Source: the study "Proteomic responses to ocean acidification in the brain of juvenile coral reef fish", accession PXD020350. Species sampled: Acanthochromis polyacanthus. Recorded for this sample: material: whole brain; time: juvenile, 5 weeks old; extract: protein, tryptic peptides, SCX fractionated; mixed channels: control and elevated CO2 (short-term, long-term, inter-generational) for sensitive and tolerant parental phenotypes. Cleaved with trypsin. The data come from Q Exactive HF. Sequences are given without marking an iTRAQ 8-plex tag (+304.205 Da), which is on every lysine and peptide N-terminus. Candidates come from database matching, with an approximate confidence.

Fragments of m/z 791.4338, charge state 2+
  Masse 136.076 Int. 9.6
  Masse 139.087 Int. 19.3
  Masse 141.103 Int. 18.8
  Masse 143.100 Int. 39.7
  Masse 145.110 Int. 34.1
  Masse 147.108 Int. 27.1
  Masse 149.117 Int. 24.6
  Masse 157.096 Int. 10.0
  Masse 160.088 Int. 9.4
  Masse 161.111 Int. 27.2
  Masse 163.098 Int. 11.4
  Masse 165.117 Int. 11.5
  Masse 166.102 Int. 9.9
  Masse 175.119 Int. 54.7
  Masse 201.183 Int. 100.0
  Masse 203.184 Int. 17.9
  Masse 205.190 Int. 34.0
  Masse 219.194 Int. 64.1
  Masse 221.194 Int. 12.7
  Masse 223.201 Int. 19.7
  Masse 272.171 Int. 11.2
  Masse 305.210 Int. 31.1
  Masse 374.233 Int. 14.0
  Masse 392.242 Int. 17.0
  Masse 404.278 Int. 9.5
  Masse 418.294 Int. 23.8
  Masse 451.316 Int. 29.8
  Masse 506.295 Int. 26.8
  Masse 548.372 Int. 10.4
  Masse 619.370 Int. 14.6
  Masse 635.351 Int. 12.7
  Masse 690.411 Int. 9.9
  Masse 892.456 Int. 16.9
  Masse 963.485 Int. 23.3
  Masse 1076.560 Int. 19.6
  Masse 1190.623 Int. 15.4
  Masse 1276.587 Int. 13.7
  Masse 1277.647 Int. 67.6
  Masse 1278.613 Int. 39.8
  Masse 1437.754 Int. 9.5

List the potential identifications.
SNLAGAEELFAR - strong

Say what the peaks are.
175.119: y(1), 506.295: b(2), 963.485: y(9), 1076.560: b(8), 392.242: b(1), 892.456: y(8), 1190.623: y(11), 619.370: b(3), 635.351: y(5), 690.411: b(4)

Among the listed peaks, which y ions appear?
y1, y5, y8, y9 and y11.